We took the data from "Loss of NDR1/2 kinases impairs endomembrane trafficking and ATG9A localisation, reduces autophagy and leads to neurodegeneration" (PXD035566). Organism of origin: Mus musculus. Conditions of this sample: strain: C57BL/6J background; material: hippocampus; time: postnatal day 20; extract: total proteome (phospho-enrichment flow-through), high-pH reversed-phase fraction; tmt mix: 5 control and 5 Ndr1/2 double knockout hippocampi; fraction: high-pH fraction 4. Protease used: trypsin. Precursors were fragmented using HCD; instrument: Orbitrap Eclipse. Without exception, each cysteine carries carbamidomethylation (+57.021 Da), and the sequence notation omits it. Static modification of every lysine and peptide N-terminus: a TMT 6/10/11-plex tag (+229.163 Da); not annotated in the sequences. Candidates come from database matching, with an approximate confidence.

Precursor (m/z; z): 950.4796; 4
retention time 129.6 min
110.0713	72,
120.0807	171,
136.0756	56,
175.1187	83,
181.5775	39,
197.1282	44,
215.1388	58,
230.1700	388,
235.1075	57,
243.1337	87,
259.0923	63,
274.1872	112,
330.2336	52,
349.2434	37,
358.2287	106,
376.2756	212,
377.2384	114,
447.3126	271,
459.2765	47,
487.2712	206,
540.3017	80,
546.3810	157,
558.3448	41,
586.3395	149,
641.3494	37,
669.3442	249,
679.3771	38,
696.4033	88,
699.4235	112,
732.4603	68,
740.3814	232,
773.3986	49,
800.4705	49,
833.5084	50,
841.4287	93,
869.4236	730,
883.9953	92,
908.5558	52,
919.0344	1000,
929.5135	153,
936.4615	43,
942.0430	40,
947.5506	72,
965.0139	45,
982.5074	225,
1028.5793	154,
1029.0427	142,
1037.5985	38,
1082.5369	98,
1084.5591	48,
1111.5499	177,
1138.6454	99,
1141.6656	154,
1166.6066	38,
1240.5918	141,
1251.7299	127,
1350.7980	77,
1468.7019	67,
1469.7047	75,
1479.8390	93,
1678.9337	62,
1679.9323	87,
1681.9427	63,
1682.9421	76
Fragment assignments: [(376.2756, "y1 +K"), (447.3126, "y2 +A"), (546.3810, "y3 +V"), (732.4603, "y4 +W"), (833.5084, "y5 +T"), (947.5506, "y6 +N"), (377.2384, "b1 +F"), (540.3017, "b2 +Y"), (669.3442, "b3 +E"), (740.3814, "b4 +A"), (869.4236, "b5 +E"), (982.5074, "b6 +L"), (1111.5499, "b7 +E"), (1240.5918, "b8 +E"), (1468.7019, "b10 +LD"), (349.2434, "a1"), (641.3494, "a3"), (841.4287, "a5"), (215.1388, "int. EL-CO"), (243.1337, "int. EL"), (259.0923, "int. EE"), (110.0713, "imm H"), (120.0807, "imm F"), (136.0756, "imm Y"), (230.1700, "intact tag"), (1469.7047, "b10 isotope")]
Peptide call: FYEAELEELDFQGATEESRQHINTWVAK (firm)
Mods: only the fixed ones; Precursor mass error: -1.3 ppm; Bonds covered: 15 of 27; Order not fixed by the main ion series: L9-D10, F11-I22
Further peaks fit a co-eluting peptide: QEVLTEVIPM(ox)LEVR (2+, m/z 951.03): y1 175.1187, y2 274.1872, b2 487.2712, b3 586.3395, b4 699.4235, b5 800.4705, b6 929.5135, b7 1028.5793, b8 1141.6656